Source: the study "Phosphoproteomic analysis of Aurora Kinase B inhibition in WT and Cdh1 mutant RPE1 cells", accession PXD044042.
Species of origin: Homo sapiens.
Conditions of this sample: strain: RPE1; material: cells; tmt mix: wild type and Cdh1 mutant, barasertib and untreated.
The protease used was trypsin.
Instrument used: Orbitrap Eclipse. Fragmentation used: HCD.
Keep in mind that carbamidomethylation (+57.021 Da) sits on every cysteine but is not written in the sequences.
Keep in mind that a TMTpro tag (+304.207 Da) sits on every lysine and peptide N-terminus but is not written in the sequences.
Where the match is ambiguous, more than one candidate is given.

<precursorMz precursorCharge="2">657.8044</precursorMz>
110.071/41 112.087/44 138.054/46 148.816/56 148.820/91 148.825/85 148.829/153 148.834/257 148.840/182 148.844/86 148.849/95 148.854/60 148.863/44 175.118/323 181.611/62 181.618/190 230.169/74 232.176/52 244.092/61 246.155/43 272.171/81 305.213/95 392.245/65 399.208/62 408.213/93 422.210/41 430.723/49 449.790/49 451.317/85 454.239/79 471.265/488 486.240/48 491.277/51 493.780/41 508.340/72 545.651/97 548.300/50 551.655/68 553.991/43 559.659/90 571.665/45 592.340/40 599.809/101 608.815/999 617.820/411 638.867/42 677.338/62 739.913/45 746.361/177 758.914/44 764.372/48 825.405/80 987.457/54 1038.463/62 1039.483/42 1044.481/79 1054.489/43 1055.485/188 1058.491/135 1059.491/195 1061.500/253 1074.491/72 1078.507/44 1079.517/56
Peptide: GEGES(ph)PQAR
ID confidence: near certain, 99%
Modifications: phosphorylation on S5; Calculated monoisotopic mass: 1313.5937 Da; Precursor mass error: +0.4 ppm; From protein: Vinculin (VCL, P18206); Precursor neutral mass: 1313.594 Da
Fragment matches:
175.118  y1
246.155  y2
471.265  y4
491.277  b2
548.300  b3
677.338  b4
454.239  y4-NH3
746.361  b5-H3PO4
608.815  parent-H3PO4^2
112.087  imm(R-NH3)
305.213  intact tag